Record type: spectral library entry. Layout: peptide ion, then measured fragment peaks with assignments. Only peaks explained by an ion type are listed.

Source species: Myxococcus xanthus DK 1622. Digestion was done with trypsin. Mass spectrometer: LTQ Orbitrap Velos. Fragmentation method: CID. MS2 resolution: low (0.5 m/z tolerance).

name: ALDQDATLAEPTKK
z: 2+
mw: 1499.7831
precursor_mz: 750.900
mzs: [473.29,515.28,584.38,601.40,602.36,673.43,715.33,742.24,786.64,887.53,888.56,958.60,1028.66,1073.68,1074.73]
intensities: [100.0,29.9,32.2,29.7,47.0,81.3,44.6,51.4,28.4,52.1,24.5,48.1,24.8,48.7,27.6]
assignment: ["y4","a5","y5-18","y11(2+)","y5","y6","b7","parent-18(2+)","y7","y8","y8+i","y9","b10","y10","y10+i"]
Match probability: 0.99

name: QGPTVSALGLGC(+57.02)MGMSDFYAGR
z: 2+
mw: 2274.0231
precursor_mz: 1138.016
mzs: [466.50,613.45,728.37,736.52,737.53,794.47,815.51,906.66,946.43,1003.63,1045.60,1129.30,1294.51,1311.72,1312.89,1351.69,1352.80,1464.77,1521.62,1634.89,1644.92,1793.04]
intensities: [14.4,29.2,12.4,12.7,14.4,17.2,17.2,17.3,11.7,32.0,16.7,16.4,16.7,24.0,13.5,100.0,18.2,29.8,90.4,26.0,23.0,52.3]
assignment: ["y4 or b5-17","y5","y6","b8-18","b8-17","b9-17","y7","b10-18","y8 or y18(2+)","y9","y20(2+)","parent-18(2+)","y11","b14-18","b14-18+i","y12","y12+i","y13","y14","y15","b17-18","y17"]
Match probability: 0.99

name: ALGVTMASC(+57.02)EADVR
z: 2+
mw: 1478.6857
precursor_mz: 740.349
mzs: [242.06,274.16,313.24,341.24,389.20,424.36,442.45,460.30,555.33,573.36,589.31,626.46,639.44,644.42,648.44,749.37,836.42,837.41,907.47,908.42,1038.52,1039.49,1091.61,1139.58,1140.56,1206.56,1207.65,1305.61,1306.77]
intensities: [7.8,21.3,26.9,16.1,11.7,7.1,14.5,15.9,15.7,18.3,10.7,25.3,8.9,25.9,17.2,16.7,98.5,24.9,87.3,24.7,43.0,11.2,8.2,100.0,45.6,28.7,7.4,15.0,14.5]
assignment: ["b3","y2","a4","b4","y3","b5-18","b5","y4","b6-18","b6","y5","b7-18","y12-18(2+)","b7","y12(2+)","y6","y7","y7+i","y8","y8+i","y9","y9+i","b11","y10","y10+i","b12","b12+i","b13","b13+i"]
Match probability: 0.99

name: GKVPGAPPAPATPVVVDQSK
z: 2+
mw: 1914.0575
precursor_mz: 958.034
mzs: [482.37,492.28,510.29,511.29,576.44,767.56,775.41,815.94,865.64,871.65,1044.66,1140.71,1308.80,1309.83,1405.83,1406.86,1553.83,1554.89]
intensities: [11.2,29.2,32.4,13.6,10.1,8.0,11.1,43.9,16.4,11.3,12.2,26.7,16.7,7.4,100.0,86.1,7.5,7.2]
assignment: ["a6","b6-18","b6","b6+i","y5","y16(2+)","b9","y17(2+)","y18(2+)","y8","b12","y11","y13","y13+i","y14","y14+i","b17","b17+i"]
Match probability: 0.99